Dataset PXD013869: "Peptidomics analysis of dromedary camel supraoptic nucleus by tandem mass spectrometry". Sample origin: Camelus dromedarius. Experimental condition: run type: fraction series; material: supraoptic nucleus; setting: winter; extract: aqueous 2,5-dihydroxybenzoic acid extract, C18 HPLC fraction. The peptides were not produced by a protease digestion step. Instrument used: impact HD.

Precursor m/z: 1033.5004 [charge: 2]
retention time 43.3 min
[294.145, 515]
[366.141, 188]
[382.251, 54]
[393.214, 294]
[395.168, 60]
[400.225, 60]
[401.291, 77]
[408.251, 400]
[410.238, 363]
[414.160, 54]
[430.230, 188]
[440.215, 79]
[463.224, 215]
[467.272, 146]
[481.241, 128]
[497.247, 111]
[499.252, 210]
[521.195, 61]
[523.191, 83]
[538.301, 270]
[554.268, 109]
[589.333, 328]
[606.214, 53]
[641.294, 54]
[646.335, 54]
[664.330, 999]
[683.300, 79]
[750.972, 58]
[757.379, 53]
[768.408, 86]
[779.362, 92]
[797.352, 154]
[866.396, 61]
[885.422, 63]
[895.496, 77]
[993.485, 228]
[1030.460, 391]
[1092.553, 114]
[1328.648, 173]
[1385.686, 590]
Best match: PALQGAQTKM(ox)SASDPNSSIF
Confidence: 90%
Elemental formula: C87H140N24O32S | Calculated mass: 2064.9786 Da | Precursor error: +3.7 ppm | Backbone bonds with an ion: 6 of 19 | Source protein: Tryptophan--tRNA ligase, cytoplasmic (Cadr_000006467, A0A5N4E4U2)
Ions assigned: {"664.33": "y6", "779.36": "y7", "866.40": "y8", "410.24": "b4", "538.30": "b6", "895.50": "b9", "641.29": "y12-H2O²⁺", "393.21": "b4-NH3", "885.42": "b18-H2O²⁺", "414.16": "SDPN internal", "499.25": "PNSSI internal"}